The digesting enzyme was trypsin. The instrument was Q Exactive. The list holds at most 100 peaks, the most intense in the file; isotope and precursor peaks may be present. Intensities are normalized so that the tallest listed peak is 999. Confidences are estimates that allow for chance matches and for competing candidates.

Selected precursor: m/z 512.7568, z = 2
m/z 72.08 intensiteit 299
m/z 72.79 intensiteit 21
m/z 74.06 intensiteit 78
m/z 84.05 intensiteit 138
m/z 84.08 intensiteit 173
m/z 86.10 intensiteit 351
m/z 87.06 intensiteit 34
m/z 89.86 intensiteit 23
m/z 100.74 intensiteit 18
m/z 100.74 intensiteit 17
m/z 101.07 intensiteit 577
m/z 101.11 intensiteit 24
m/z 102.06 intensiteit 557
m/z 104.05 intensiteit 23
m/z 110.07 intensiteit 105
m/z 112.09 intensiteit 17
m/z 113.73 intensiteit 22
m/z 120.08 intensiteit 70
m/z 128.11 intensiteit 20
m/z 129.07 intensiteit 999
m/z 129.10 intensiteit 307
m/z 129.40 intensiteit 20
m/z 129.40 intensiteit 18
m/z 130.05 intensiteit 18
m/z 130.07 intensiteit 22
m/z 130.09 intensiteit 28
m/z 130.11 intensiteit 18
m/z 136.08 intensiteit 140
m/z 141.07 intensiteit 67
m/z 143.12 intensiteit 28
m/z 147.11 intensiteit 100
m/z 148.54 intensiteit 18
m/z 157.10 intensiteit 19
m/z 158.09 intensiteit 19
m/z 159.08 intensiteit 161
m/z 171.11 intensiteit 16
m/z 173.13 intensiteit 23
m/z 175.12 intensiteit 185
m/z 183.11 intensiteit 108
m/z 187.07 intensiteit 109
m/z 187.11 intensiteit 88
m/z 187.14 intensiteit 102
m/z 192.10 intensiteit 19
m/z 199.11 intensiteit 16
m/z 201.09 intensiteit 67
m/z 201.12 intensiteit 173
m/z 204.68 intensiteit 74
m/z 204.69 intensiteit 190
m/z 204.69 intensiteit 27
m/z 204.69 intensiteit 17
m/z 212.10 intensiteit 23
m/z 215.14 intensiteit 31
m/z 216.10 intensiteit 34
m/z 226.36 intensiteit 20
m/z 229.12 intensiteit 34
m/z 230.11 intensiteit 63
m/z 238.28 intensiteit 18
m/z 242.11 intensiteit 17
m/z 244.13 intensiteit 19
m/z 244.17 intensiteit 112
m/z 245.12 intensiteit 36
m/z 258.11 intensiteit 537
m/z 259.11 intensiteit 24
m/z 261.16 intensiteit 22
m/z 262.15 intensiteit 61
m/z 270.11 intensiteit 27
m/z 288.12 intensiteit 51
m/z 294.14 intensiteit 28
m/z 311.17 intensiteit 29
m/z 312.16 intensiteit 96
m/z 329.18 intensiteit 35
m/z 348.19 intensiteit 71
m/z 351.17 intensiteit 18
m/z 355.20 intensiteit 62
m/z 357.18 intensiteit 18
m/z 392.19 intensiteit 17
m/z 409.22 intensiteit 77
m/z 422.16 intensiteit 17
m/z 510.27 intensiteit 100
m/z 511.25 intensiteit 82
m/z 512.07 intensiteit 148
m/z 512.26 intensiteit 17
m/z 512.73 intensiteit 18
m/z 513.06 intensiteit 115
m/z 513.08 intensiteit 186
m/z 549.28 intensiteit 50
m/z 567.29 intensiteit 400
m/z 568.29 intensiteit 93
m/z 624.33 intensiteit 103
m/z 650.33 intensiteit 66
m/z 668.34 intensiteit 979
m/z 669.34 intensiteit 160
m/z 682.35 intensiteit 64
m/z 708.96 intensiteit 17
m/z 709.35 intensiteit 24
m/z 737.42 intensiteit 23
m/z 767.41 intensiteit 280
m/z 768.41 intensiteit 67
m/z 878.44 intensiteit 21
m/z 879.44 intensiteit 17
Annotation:
175.12  y1 +R
262.15  y2 +S
409.22  y3 +F
510.27  y4 +T
567.29  y5 +G
668.34  y6 +T
767.41  y7 +V
129.07  b2 +GA
258.11  b3 +E
357.18  b4 +V
158.09  y1-NH3
245.12  y2-NH3
392.19  y3-NH3
549.28  y5-H2O
650.33  y6-H2O
878.44  y8-H2O
101.07  a2
230.11  a3
329.18  a4
141.07  int. TG-H2O
159.08  int. TG
173.13  int. VT-CO
183.11  int. VT-H2O
201.09  int. AE
201.12  int. VT
229.12  int. EV
72.08  Imm-V
74.06  Imm-T
84.05  Imm-E-H2O
102.06  Imm-E
112.09  Imm-R-NH3
120.08  Imm-F
259.11  b3 isotope
568.29  y5 isotope
669.34  y6 isotope
768.41  y7 isotope
879.44  y8-H2O isotope
Candidate: GAEVTGTFSR
Conf.: near certain
Modified residues: none; Elemental formula: C43H69N13O16; Mass error: +0.5 ppm; Matched intensity: 64%; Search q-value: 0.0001; Neutral mass: 1023.499 Da